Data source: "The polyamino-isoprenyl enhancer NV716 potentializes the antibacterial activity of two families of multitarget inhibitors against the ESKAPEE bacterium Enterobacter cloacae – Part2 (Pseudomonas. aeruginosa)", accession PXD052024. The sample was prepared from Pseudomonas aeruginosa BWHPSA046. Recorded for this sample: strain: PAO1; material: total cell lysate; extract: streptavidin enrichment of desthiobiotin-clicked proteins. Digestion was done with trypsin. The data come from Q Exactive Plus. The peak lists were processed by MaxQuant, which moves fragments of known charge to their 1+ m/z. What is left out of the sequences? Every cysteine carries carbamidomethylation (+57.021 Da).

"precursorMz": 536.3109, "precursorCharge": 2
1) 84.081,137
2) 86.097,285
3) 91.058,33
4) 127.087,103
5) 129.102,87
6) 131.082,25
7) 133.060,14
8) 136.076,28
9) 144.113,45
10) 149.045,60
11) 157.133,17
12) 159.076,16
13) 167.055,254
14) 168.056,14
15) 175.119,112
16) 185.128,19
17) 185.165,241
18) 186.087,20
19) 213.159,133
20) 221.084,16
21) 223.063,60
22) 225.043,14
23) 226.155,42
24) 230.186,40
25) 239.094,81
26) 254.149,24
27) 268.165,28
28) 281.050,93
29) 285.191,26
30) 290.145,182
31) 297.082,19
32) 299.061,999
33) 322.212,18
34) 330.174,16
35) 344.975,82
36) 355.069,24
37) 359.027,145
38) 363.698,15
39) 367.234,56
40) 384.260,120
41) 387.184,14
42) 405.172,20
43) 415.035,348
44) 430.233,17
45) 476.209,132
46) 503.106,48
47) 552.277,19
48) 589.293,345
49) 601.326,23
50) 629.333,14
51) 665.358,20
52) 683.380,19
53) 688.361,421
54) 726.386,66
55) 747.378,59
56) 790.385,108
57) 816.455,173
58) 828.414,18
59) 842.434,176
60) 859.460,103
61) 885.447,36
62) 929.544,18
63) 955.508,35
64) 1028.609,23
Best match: VLK(carb)VLADDR
P(correct): 0.90
Other contenders: none
PTMs: carbamylation on K3; Matched intensity: 39%; Backbone bonds with an ion: 7 of 8; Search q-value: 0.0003; Neutral mass: 1070.607 Da
Marked peaks:
  86.10 imm L/I
  175.12 y1
  185.17 a2
  213.16 b2
  290.15 y2
  367.23 b3-17
  384.26 b3
  405.17 y3
  430.23 y7^2+
  476.21 y4
  589.29 y5
  688.36 y6
  842.43 y7-17
  859.46 y7